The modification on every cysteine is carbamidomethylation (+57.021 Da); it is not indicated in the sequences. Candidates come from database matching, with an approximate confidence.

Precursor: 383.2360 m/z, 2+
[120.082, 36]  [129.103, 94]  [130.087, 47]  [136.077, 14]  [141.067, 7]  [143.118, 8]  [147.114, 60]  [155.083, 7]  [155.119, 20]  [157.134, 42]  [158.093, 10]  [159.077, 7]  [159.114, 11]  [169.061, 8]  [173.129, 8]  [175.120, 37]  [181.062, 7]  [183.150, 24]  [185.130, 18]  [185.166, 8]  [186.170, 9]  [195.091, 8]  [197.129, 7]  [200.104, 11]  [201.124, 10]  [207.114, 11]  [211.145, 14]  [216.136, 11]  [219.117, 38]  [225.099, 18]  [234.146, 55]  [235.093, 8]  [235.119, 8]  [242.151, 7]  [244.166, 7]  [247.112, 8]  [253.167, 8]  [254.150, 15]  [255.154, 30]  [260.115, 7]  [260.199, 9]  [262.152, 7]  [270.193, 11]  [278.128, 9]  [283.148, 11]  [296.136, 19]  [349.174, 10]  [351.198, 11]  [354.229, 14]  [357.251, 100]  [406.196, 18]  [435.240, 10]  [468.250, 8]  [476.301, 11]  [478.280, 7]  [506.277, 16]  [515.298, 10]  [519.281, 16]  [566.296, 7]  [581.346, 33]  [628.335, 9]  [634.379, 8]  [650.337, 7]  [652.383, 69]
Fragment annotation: {"y1-H2O": 129.10, "y1-NH3": 130.09, "y1": 147.11, "a2": 157.13, "b2": 185.13, "a3": 244.17, "b3-H2O": 254.15, "y2": 260.20, "internal ASH-H2O": 278.13, "internal ASH": 296.14, "y3": 357.25, "internal SHPI": 435.24, "y4-H2O": 476.30, "a5": 478.28, "b5": 506.28, "y5": 581.35, "y6": 652.38}
Call: LASHPIK
Posterior probability: 0.95
Modifications: none
Chemical formula: C35H60N10O9
Theoretical neutral mass: 764.4545 Da
Precursor error: +3.9 ppm
Backbone bonds with an ion: 5 of 6
Neutral mass: 764.457 Da
Termini: one end was not made by the enzyme
Residues the ladder does not order: S3-H4

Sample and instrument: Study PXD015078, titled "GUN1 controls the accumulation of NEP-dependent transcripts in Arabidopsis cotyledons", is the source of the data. Material from Arabidopsis thaliana was analysed. Soluble protein extracts from 6-day-old seedlings grown on plates with or without the plastid translation inhibitor lincomycin were analysed by DDA proteomics to find chloroplast transit peptide fragments. Wild type and gun1 mutants were compared; the runs here are wild type (Col-0) only. Experimental condition: strain: Col-0; genotype: wild type; material: seedlings (cotyledons); treatment: none (no lincomycin); time: 6 days after sowing; extract: soluble protein fraction. Digested with trypsin. Instrument = Q Exactive.